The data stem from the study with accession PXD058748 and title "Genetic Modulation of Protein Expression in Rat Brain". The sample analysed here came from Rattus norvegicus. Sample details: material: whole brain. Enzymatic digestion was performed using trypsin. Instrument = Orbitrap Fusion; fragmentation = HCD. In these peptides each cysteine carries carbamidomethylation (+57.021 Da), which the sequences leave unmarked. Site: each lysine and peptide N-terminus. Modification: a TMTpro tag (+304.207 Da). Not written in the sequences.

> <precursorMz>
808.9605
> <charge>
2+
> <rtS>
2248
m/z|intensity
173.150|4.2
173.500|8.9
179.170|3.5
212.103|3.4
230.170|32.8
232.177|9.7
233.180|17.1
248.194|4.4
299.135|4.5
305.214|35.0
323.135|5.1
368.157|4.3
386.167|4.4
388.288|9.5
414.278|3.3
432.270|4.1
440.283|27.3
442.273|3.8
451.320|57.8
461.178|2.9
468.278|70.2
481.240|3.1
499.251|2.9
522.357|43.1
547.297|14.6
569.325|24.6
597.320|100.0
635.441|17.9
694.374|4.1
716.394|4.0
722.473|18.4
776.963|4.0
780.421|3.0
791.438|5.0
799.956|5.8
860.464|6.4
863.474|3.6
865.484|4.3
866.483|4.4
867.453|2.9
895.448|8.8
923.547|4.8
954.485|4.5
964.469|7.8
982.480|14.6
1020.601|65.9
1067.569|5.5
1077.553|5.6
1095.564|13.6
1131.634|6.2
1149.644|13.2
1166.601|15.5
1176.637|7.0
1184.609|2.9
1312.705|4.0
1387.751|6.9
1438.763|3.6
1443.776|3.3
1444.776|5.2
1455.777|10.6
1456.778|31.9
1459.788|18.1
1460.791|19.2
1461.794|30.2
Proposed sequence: YEPNSSLAK
Confidence: confident, 99%
Mods: only the fixed ones; Formula: C60[13C]14H119N13[15N]4O22; Monoisotopic mass: 1615.9067 Da; Mass error: -0.1 ppm; Share of listed intensity explained: 66%; Observed mass: 1615.906 Da
Labelled peaks: 451.320 = y1, 522.357 = y2, 635.441 = y3, 722.473 = y4, 923.547 = y6, 1020.601 = y7, 1149.644 = y8, 468.278 = b1, 597.320 = b2, 694.374 = b3, 895.448 = b5, 982.480 = b6, 1095.564 = b7, 1166.601 = b8, 1131.634 = y8-H2O, 964.469 = b6-H2O, 1077.553 = b7-H2O, 440.283 = a1, 569.325 = a2, 867.453 = a5, 954.485 = a6, 1067.569 = a7, 799.956 = precursor-H2O++, 212.103 = int. PN, 299.135 = int. PNS, 386.167 = int. PNSS, 499.251 = int. PNSSL, 305.214 = tag ion